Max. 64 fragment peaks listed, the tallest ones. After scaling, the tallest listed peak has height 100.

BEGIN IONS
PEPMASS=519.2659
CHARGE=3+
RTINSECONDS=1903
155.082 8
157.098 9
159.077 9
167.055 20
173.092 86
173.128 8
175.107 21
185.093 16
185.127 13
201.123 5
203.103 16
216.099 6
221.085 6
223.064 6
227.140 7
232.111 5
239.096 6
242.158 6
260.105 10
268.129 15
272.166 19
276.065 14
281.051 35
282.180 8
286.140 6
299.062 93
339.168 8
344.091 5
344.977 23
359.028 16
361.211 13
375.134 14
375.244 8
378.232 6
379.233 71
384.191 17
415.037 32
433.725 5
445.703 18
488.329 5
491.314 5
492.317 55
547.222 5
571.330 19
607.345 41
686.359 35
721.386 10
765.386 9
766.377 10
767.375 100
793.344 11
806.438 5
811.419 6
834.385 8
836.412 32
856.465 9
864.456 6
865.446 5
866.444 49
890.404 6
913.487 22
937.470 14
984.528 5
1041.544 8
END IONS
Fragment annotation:
y4 571.330
y5 +D 686.359
y7 +GI 856.465
y8 +G 913.487
y9 +A 984.528
y10 +G 1041.544
b2 +[Acetyl]-AA 185.093
b3 +T 286.140
b3-18 268.129
b4-18 339.168
a2 157.098
Peptide candidates: {"[Acetyl]-AATASAGAGGIDGK[GG]PR": 0.90}
Mods: acetylation on the N-terminus and a diglycine remnant of ubiquitin on K14 | Calculated monoisotopic mass: 1554.7750 Da | Intensity explained: 13% | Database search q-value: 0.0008 | From protein: Mitochondrial 2-oxoglutarate/malate carrier protein (SLC25A11, Q02978) | Protein's organism: Homo sapiens | Precursor neutral mass: 1554.776 Da | Residues the ladder does not order: A1-A2, A4-A6, G10-I11, G13-R16

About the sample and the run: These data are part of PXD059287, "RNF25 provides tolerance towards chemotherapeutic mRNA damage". The sample is from Homo sapiens. SILAC HAP1 lysates (RIPA, 500 mM NaCl, sonication) pooled 1:1:1, acetone precipitated, trypsin digested; diGly antibody or TiO2 enrichment, SCX fractionation, StageTips; nanoLC C18 55 cm, DDA top15 HCD on Orbitrap. Sample details: strain: HAP1; material: cells; dose: 5 µM; time: 4 hours; extract: diGly (ubiquitin remnant) peptide enrichment. The digesting enzyme was trypsin. Fragment spectra were generated by HCD and measured on Q Exactive Plus.